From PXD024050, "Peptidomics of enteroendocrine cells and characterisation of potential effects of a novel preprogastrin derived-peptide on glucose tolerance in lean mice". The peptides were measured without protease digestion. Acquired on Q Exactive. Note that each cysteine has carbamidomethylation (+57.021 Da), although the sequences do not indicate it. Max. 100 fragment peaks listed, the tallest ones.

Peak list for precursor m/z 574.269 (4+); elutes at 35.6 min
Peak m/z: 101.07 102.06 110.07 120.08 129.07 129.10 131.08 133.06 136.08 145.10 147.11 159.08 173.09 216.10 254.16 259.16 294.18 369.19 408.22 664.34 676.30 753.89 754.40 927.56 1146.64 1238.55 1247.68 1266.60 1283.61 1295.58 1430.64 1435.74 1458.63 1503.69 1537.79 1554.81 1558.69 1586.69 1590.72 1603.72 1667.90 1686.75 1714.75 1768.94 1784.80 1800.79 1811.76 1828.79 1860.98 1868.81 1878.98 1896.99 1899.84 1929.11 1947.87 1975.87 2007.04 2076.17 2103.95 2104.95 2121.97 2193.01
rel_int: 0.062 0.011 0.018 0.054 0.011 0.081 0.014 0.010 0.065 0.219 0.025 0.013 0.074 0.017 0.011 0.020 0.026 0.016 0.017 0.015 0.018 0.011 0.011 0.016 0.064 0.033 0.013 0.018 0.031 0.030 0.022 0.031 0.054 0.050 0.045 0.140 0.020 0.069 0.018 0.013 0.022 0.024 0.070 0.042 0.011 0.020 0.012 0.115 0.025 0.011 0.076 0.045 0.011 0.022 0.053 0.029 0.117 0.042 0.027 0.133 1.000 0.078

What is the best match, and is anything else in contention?
TAPRDYSGYQRDGYQQNFK
ID confidence: 0.99

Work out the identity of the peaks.
101.07 -> immonium Q, 120.08 -> immonium F, 129.10 -> y1-H2O, 136.08 -> immonium Y, 145.10 -> a2, 147.11 -> y1, 173.09 -> b2, 254.16 -> int PR, 294.18 -> y2, 369.19 -> int PRD, 408.22 -> y3, 664.34 -> y5, 676.30 -> int PRDYSG, 1266.60 -> y10-NH3, 1283.61 -> y10, 1503.69 -> y12, 1590.72 -> y13, 1868.81 -> y15, 2103.95 -> y17-H2O, 2104.95 -> y17-NH3, 2121.97 -> y17, 2193.01 -> y18